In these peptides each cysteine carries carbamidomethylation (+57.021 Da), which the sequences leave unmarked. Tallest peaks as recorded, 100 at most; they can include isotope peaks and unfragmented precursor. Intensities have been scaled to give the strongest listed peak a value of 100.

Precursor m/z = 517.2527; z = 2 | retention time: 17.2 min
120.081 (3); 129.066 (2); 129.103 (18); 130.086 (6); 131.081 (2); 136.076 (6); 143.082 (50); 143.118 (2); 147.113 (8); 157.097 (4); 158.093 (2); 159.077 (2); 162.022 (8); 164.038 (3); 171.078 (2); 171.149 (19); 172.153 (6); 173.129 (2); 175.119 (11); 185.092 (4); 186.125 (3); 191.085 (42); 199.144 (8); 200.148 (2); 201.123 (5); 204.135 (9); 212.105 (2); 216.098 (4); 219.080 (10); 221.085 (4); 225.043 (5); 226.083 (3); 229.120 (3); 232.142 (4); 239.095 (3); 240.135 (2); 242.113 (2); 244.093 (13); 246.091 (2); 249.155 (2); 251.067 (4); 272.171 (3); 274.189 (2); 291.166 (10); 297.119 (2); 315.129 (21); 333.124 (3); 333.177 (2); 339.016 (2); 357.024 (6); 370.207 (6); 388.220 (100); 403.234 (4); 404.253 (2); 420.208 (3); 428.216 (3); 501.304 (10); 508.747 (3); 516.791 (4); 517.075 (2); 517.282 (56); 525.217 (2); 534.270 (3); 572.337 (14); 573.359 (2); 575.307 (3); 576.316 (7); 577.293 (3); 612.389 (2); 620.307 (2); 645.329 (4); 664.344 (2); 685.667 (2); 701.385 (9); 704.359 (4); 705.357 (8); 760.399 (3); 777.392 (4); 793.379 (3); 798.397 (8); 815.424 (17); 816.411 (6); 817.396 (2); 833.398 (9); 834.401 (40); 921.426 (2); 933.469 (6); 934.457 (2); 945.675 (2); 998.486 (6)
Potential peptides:
#1 SMNEAIPSGK [firm, 99%]
Share of listed intensity explained: 42% | Bond coverage: 8 of 9 | Protein's organism: Homo sapiens | Precursor neutral mass: 1032.491 Da
Fragment matches: 388.220 (y4), 191.085 (a2), 315.129 (internal-NEA), 129.103 (y1-H2O), 815.424 (y8), 572.337 (y6), 219.080 (b2), 291.166 (y3), 501.304 (y5), 701.385 (y7), 204.135 (y2), 798.397 (y8-NH3), 147.113 (y1), 130.086 (y1-NH3), 370.207 (y4-H2O), 428.216 (internal-NEAI), 333.124 (b3), 186.125 (y2-H2O), 297.119 (internal-NEA-H2O), 242.113 (internal-PSG)

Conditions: Taxonomy: Homo sapiens. Experimental condition: material: laser-microdissected glomeruli (FFPE kidney biopsy). The proteins underwent trypsin digestion.